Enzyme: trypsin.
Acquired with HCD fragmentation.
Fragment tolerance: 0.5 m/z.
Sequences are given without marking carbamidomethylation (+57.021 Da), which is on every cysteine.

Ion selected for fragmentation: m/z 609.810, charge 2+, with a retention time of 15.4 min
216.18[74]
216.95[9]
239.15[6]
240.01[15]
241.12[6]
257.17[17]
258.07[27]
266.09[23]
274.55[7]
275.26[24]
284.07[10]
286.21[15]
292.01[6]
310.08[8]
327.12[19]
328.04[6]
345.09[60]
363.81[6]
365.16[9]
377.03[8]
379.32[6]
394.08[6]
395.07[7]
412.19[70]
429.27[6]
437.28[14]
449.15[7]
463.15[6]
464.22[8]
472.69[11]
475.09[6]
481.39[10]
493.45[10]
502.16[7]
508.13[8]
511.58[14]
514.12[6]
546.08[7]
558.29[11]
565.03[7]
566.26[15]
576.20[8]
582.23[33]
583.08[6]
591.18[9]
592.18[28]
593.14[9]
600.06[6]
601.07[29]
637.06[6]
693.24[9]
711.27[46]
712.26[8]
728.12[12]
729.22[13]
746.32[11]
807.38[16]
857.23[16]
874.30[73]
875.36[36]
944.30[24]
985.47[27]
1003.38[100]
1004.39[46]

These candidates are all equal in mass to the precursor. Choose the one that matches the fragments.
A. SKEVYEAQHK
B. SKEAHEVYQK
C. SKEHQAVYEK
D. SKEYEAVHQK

D - SKEYEAVHQK. Ion types: b and y; matched: 10 for A, 10 for B, 8 for C and 18 for D.

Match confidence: 0.99
Assigned peaks: 216.18 [b2] | 257.17 [y2-H2O] | 258.07 [y2-NH3] | 275.26 [y2] | 327.12 [b3-H2O] | 345.09 [b3] | 394.08 [y3-H2O] | 395.07 [y3-NH3] | 412.19 [y3] | 502.16 [y8^2] | 508.13 [b4] | 566.26 [y9^2] | 582.23 [y5] | 583.08 [y5 13C] | 637.06 [b5] | 693.24 [y6-H2O] | 711.27 [y6] | 712.26 [y6 13C] | 807.38 [b7] | 874.30 [y7] | 875.36 [y7 13C] | 944.30 [b8] | 985.47 [y8-H2O] | 1003.38 [y8] | 1004.39 [y8 13C]